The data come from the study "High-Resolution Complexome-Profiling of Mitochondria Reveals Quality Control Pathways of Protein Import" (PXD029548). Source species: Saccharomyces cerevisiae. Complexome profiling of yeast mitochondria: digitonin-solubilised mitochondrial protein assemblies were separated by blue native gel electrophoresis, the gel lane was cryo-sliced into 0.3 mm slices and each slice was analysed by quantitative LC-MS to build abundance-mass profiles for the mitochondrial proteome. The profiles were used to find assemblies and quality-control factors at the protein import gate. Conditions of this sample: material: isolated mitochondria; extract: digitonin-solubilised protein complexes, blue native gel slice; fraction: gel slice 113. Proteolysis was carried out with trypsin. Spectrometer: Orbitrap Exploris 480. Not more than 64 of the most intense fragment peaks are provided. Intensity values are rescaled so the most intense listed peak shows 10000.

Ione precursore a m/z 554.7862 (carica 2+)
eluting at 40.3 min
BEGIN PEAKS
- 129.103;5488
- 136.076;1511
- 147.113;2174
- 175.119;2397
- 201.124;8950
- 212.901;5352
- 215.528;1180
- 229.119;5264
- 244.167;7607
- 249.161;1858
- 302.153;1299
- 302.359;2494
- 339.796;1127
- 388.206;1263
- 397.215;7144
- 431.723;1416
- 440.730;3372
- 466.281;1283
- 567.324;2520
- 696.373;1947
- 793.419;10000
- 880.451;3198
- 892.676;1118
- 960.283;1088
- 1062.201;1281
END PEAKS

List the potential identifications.
DLSPETYKR, 0.99

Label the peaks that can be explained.
136.076 (imm. Y), 175.119 (y1), 201.124 (a2), 229.119 (b2), 388.206 (y6-H2O 2+), 397.215 (y6 2+), 431.723 (y7-H2O 2+), 440.730 (y7 2+), 466.281 (y3), 567.324 (y4), 696.373 (y5), 793.419 (y6), 880.451 (y7)